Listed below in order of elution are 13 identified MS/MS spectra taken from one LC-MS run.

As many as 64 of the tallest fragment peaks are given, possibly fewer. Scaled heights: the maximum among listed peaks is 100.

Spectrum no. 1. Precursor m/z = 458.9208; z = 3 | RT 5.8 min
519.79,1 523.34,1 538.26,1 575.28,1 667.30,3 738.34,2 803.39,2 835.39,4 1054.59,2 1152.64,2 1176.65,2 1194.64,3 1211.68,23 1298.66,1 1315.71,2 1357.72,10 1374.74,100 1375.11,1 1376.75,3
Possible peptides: {"RVRKPAEAERY": "90%"}
Protein: Flotillin-1 (FLOT1, O75955)
Peaks accounted for: 523.34: b4-17 | 538.26: y4 | 667.30: y5 | 738.34: y6 | 835.39: y7 | 1176.65: b10-17 | 1374.74: parent

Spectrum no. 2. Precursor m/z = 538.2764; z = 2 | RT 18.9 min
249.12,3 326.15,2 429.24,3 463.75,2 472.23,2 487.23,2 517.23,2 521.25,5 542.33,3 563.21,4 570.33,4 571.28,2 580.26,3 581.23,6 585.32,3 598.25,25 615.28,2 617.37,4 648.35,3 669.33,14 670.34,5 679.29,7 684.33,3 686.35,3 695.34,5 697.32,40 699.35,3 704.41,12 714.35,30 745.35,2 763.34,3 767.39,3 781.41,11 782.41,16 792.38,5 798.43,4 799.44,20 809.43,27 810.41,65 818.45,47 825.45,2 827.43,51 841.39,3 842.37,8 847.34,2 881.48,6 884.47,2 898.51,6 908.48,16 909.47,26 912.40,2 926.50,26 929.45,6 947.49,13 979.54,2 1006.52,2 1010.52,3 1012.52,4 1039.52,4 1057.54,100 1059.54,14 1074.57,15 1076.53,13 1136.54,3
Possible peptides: {"QENSRVIVM": "99%"}
Peaks accounted for: 249.12: y2 | 463.75: b8^2+ | 487.23: internal-ENSR | 598.25: b5-17 | 615.28: b5 | 617.37: y5 | 686.35: a6 | 697.32: b6-17 | 704.41: y6 | 714.35: b6 | 799.44: a7 | 809.43: b7-18 | 810.41: b7-17 | 818.45: y7 | 827.43: b7 | 898.51: a8 | 908.48: b8-18 | 909.47: b8-17 | 926.50: b8 | 947.49: y8

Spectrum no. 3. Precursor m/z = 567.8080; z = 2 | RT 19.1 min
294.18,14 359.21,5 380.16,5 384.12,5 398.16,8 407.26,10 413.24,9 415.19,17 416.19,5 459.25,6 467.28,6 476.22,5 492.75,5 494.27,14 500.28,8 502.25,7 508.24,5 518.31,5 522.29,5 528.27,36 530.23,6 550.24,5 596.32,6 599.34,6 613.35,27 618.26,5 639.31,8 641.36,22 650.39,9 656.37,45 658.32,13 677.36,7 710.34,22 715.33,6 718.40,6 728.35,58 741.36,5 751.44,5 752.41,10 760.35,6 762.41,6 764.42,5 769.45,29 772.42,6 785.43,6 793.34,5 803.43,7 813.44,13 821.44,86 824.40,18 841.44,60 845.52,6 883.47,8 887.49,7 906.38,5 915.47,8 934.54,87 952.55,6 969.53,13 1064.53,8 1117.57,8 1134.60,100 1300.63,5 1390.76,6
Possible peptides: {"AEIGNKDIKF": "99%"}
Protein: Dolichyl-diphosphooligosaccharide--protein glycosyltransferase subunit STT3B (STT3B, Q8TCJ2)
Peaks accounted for: 294.18: y2 | 407.26: y3 | 415.19: internal-GNKD | 459.25: y8-17^2+ | 522.29: y4 | 596.32: b6-17 | 613.35: b6 | 650.39: y5 | 710.34: b7-18 | 728.35: b7 | 764.42: y6 | 803.43: y7-18 | 813.44: a8 | 821.44: y7 | 824.40: b8-17 | 841.44: b8 | 934.54: y8 | 969.53: b9 | 1134.60: parent

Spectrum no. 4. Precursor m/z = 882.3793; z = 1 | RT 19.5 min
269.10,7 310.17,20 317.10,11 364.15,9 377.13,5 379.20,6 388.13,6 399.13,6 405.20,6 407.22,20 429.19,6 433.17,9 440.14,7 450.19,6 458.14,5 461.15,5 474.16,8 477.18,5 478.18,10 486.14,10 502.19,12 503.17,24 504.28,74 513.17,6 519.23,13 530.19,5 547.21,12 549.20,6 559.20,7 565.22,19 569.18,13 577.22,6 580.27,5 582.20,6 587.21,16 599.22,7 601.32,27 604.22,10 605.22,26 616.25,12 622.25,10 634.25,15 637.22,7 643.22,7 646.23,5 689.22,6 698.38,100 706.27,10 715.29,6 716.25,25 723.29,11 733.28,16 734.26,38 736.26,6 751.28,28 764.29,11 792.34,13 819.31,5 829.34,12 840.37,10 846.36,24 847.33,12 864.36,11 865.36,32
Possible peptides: {"TFDNSGEL": "99%"}
Protein: Endonuclease domain-containing 1 protein (ENDOD1, O94919)
Peaks accounted for: 317.10: internal-DNS | 364.15: b3 | 405.20: y4 | 461.15: b4-17 | 478.18: b4 | 519.23: y5 | 547.21: b5-18 | 565.22: b5 | 604.22: b6-18 | 605.22: b6-17 | 616.25: y6-18 | 622.25: b6 | 634.25: y6 | 723.29: a7 | 733.28: b7-18 | 734.26: b7-17 | 751.28: b7 | 764.29: y7-17 | 864.36: parent-18 | 865.36: parent-17

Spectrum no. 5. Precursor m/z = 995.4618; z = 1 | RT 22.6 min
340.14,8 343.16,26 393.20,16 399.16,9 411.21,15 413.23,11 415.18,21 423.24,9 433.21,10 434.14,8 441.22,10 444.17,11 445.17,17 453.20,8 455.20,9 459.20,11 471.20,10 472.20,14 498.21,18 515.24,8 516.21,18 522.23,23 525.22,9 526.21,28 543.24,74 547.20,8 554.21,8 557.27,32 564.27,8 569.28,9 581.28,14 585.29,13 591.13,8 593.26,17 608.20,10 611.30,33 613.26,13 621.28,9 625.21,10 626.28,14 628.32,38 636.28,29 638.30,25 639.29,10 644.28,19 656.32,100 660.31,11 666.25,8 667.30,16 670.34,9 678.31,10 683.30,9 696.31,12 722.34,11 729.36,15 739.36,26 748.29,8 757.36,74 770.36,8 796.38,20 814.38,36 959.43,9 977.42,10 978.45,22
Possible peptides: {"AEVDQITGY": "99%"}
Protein: cGMP-specific 3',5'-cyclic phosphodiesterase (PDE5A, O76074)
Peaks accounted for: 340.14: y3 | 343.16: internal-VDQ | 415.18: b4 | 472.20: internal-EVDQ | 515.24: a5 | 525.22: b5-18 | 526.21: b5-17 | 543.24: b5 | 564.27: y5-17 | 581.28: y5 | 628.32: a6 | 638.30: b6-18 | 639.29: b6-17 | 656.32: b6 | 678.31: y6-18 | 696.31: y6 | 729.36: a7 | 739.36: b7-18 | 757.36: b7 | 796.38: b8-18 | 814.38: b8 | 977.42: parent-18 | 978.45: parent-17

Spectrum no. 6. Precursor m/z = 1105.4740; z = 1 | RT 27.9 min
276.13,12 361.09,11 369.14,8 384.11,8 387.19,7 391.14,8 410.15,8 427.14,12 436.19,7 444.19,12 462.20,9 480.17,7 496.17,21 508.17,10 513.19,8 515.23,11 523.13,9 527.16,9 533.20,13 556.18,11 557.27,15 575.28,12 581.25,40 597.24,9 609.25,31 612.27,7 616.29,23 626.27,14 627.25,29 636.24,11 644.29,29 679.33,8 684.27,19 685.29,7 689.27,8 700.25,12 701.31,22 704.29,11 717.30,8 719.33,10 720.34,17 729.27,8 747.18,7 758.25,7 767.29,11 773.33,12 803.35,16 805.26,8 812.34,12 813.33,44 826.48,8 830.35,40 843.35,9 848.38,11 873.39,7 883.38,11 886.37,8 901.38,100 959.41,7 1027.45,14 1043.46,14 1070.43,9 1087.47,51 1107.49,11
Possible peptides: {"QEEGSLGEAW": "99%"}
Protein: Growth arrest-specific protein 7 (GAS7, O60861)
Peaks accounted for: 276.13: y2 | 387.19: internal-EGSL | 444.19: y4-18 | 462.20: y4 | 513.19: b5-18 | 557.27: y5-18 | 575.28: y5 | 616.29: a6 | 626.27: b6-18 | 627.25: b6-17 | 644.29: b6 | 684.27: b7-17 | 685.29: b7-17 iso1 | 701.31: b7 | 719.33: y7 | 812.34: b8-18 | 813.33: b8-17 | 830.35: b8 | 848.38: y8 | 873.39: a9 | 883.38: b9-18 | 901.38: b9 | 959.41: y9-18 | 1087.47: parent-18

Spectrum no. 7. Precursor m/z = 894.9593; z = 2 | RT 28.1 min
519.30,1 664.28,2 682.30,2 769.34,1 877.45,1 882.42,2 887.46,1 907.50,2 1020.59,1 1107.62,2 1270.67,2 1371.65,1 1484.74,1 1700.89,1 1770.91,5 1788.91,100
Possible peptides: {"SKDSTYSLSSTLTLSKA": "90%"}
Peaks accounted for: 519.30: y5 | 664.28: b6-18 | 682.30: b6 | 769.34: b7 | 882.42: b8 | 907.50: y9 | 1020.59: y10 | 1107.62: y11 | 1270.67: y12 | 1371.65: b13 | 1484.74: b14 | 1788.91: parent

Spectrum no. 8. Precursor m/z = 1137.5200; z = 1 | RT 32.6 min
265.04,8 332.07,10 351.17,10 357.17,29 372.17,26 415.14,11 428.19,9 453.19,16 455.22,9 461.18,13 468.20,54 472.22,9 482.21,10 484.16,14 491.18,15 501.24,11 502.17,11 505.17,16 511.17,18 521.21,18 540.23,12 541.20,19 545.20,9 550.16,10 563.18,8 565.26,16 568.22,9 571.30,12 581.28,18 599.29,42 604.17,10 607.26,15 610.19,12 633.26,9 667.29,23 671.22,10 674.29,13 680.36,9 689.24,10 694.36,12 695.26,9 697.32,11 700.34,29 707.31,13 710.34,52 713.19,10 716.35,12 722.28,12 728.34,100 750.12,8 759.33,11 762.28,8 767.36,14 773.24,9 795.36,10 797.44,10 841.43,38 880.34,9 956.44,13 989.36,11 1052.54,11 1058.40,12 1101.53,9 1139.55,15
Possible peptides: {"EEIVQEIDY": "99%"}
Protein: Major histocompatibility complex class I-related protein 1 (MR1, Q95460)
Peaks accounted for: 357.17: internal-VQE | 372.17: b3 | 521.21: y4-18 | 571.30: a5 | 581.28: b5-18 | 599.29: b5 | 667.29: y5 | 700.34: a6 | 710.34: b6-18 | 728.34: b6 | 841.43: b7 | 956.44: b8

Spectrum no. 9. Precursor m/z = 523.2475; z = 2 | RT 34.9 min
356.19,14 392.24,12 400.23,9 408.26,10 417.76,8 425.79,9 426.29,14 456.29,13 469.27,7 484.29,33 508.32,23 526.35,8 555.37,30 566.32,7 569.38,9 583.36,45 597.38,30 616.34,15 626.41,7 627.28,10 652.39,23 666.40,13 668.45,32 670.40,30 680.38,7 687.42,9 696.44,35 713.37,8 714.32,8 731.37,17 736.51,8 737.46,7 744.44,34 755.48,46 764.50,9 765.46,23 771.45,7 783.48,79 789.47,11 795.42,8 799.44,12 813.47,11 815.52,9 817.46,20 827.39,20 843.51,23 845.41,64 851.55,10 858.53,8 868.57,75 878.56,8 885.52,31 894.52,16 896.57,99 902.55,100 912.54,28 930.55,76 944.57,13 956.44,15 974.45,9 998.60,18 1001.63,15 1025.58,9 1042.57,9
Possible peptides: {"AENDFLHSL": "90%"}
Protein: Dedicator of cytokinesis protein 2 (DOCK2, Q92608)
Peaks accounted for: 356.19: y3 | 469.27: y4 | 616.34: y5 | 713.37: y6-18 | 731.37: y6 | 827.39: b7 | 845.41: y7 | 956.44: y8-18 | 974.45: y8

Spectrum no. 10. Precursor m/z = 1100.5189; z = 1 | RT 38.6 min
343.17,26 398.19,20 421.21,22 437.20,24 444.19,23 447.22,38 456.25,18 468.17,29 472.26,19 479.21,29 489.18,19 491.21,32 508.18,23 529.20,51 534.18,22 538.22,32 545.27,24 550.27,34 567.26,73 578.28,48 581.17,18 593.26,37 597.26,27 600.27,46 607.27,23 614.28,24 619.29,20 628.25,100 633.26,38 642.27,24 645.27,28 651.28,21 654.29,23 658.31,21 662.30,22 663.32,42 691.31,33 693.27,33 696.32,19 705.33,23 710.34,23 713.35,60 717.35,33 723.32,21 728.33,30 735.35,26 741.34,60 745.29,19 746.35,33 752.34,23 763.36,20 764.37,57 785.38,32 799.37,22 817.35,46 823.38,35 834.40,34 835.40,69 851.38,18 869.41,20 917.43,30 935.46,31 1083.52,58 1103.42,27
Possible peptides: {"AFLDSQTATF": "99%"}
Protein: Elongator complex protein 1 (ELP1, O95163)
Peaks accounted for: 447.22: b4 | 550.27: y5-17 | 567.26: y5 | 645.27: b6-17 | 654.29: y6 | 662.30: b6 | 735.35: a7 | 746.35: b7-17 | 763.36: b7 | 817.35: b8-17 | 834.40: b8 | 917.43: b9-18 | 935.46: b9 | 1083.52: parent-17

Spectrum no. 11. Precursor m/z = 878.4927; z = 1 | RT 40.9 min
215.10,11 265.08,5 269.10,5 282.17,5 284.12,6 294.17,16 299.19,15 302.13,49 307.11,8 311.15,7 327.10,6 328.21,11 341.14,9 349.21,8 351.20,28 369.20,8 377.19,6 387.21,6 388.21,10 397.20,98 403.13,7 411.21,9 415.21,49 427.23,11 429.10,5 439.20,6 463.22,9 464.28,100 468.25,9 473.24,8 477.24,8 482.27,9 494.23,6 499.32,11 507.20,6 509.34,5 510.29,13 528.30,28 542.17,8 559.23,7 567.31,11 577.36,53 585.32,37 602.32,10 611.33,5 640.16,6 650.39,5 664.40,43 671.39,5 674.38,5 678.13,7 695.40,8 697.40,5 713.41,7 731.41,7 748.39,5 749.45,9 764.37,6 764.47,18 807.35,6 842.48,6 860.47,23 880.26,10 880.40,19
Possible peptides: {"DVSILGKF": "99%"}
Protein: N(6)-adenosine-methyltransferase catalytic subunit METTL3 (METTL3, Q86U44)
Peaks accounted for: 215.10: b2 | 294.17: y2 | 302.13: b3 | 351.20: y3 | 387.21: a4 | 397.20: b4-18 | 415.21: b4 | 464.28: y4 | 510.29: b5-18 | 528.30: b5 | 567.31: b6-18 | 577.36: y5 | 585.32: b6 | 664.40: y6 | 695.40: b7-18 | 713.41: b7 | 860.47: parent-18

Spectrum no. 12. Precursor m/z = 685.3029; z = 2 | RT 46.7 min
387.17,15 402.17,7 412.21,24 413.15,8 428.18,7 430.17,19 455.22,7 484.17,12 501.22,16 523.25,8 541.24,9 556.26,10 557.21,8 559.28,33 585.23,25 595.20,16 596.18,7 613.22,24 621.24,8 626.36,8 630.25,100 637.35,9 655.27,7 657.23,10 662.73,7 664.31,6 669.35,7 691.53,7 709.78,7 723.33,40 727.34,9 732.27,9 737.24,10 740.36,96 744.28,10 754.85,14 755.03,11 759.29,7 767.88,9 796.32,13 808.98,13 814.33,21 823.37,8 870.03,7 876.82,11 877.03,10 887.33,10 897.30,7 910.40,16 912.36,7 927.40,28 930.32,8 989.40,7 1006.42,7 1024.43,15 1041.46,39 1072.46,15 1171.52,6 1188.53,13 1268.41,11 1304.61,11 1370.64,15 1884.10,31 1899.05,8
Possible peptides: {"AEWNEPSINFY": "99%"}
Protein: Diamine acetyltransferase 1 (SAT1, P21673)
Peaks accounted for: 387.17: b3 | 412.21: internal-PSIN | 430.17: internal-EWN | 484.17: b4-17 | 501.22: b4 | 556.26: y4 | 559.28: internal-PSINF | 613.22: b5-17 | 630.25: b5 | 723.33: y6-17 | 740.36: y6 | 796.32: b7-18 | 814.33: b7 | 910.40: b8-17 | 927.40: b8 | 1024.43: b9-17 | 1041.46: b9 | 1171.52: b10-17 | 1188.53: b10

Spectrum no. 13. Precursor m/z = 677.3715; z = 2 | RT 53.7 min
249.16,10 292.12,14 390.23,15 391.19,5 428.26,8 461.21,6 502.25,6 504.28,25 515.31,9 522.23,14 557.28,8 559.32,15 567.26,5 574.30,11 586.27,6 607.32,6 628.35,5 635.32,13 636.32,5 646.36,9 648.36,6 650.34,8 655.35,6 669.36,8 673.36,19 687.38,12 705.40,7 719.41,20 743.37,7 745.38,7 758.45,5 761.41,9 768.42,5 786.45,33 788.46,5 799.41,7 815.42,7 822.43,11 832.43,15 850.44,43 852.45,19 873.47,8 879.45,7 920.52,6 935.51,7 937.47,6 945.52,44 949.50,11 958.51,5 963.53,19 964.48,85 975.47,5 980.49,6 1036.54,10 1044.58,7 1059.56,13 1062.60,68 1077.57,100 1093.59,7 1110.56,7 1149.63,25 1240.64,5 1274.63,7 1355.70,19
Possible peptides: {"LYINMKSLVSW": "90%"}
Protein: Desmoplakin (DSP, P15924)
Peaks accounted for: 249.16: a2 | 292.12: y2 | 390.23: b3 | 391.19: y3 | 461.21: internal-NMKS | 504.28: b4 | 522.23: internal-YINM | 607.32: a5 | 635.32: b5 | 636.32: b5 iso1 | 719.41: y6 | 832.43: b7-18 | 850.44: b7 | 945.52: b8-18 | 963.53: b8 | 964.48: y8 | 1044.58: b9-18 | 1059.56: y9-18 | 1062.60: b9 | 1077.57: y9 | 1149.63: b10 | 1240.64: y10

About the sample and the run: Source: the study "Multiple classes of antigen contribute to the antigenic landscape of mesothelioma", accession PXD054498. The specimen is from Homo sapiens. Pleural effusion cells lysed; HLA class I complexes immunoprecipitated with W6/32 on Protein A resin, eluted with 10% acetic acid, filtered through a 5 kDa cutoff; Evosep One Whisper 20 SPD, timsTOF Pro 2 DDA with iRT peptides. Recorded for this sample: material: pleural effusion cells; clinical group: epithelioid malignant pleural mesothelioma; extract: HLA class I peptides (W6/32 immunoprecipitation). Sample preparation did not include digestion with a protease. Measured on Bruker Daltonics timsTOF series.